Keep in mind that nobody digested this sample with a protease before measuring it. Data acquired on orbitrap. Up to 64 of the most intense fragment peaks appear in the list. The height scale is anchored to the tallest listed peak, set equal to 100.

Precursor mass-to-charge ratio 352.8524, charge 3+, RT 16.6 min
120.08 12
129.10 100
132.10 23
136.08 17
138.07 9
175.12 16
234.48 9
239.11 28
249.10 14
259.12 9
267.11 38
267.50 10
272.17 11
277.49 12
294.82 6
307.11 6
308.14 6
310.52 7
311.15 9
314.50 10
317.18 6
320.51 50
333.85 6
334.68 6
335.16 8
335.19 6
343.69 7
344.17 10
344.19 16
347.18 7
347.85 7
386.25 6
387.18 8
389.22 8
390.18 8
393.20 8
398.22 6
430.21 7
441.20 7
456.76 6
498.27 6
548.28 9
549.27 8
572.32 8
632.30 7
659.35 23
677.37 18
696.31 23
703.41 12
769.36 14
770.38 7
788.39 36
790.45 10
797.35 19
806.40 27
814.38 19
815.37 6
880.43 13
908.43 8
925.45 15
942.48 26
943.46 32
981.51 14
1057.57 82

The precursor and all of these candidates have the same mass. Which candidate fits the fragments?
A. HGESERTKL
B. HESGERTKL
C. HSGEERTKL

Select B (HESGERTKL). How many b and y ions match? 4 for A, 7 for B and 4 for C.

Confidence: 0.99
Assignments: y1 = 132.10 | y6 = 703.41 | y7 = 790.45 | b2 = 267.11 | b6 = 696.31 | b7 = 797.35 | b8 = 925.45 | b2-H2O = 249.10 | b7-H2O++ = 390.18 | b8-NH3 = 908.43 | a2 = 239.11 | a7 = 769.36 | parent-NH3+++ = 347.18 | int. RTK = 386.25 | int. SGER = 430.21